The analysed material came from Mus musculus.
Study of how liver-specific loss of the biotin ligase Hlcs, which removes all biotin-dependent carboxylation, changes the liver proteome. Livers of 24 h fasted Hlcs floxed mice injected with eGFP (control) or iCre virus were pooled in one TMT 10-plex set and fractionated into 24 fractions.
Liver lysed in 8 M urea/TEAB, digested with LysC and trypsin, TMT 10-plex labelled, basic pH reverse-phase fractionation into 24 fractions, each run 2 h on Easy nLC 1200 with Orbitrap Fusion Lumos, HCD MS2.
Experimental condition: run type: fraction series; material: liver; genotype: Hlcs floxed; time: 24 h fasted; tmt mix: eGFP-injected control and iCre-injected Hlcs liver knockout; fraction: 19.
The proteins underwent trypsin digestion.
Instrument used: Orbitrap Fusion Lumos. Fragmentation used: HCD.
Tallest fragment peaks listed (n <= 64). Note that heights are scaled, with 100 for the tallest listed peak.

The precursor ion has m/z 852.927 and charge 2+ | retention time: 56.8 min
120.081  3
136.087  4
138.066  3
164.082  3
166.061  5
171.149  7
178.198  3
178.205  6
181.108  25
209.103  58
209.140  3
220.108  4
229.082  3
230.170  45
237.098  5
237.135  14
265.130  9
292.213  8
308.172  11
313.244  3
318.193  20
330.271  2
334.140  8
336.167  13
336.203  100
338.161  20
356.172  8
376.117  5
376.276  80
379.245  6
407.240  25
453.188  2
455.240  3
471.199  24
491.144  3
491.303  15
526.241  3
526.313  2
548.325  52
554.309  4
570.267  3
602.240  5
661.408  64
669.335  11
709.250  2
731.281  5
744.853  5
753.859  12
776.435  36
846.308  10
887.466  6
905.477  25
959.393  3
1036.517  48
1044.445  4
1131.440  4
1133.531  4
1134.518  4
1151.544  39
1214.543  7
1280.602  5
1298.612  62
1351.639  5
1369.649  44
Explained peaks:
376.276	y1 +K(+229.16)
491.303	y2 +D
548.325	y3 +G
661.408	y4 +L
776.435	y5 +D
905.477	y6 +E
1036.517	y7 +M
1151.544	y8 +D
1298.612	y9 +F
1369.649	y10 +A
753.859	y11++ +H
336.203	b3 +VVH
407.240	b4 +A
554.309	b5 +F
669.335	b6 +D
1044.445	b9 +MED
1214.543	b11 +LG
887.466	y6-H2O
1133.531	y8-H2O
1134.518	y8-NH3
1280.602	y9-H2O
1351.639	y10-H2O
744.853	y11-H2O++
318.193	b3-H2O
570.267	b10-H2O++
171.149	a2
379.245	a4
526.313	a5
181.108	int. HA-CO
209.103	int. HA
209.140	int. VH-CO
237.135	int. VH
308.172	int. VHA
334.140	int. AFD
356.172	int. HAF
376.117	int. DME
455.240	int. VHAF
471.199	int. HAFD
491.144	int. DMED
120.081	imm F
230.170	whole tag
Sequence: VVHAFDMEDLGDK(+229.16)
Estimated confidence: near certain
Chemical formula: C72[13C]4H118N17[15N]O24S
Calculated monoisotopic mass: 1703.8392 Da
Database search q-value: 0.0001
From protein: CDGSH iron-sulfur domain-containing protein 1 (Cisd1, Q91WS0)
Position in protein: 56-68
Taxon: Mus musculus
Observed mass: 1703.839 Da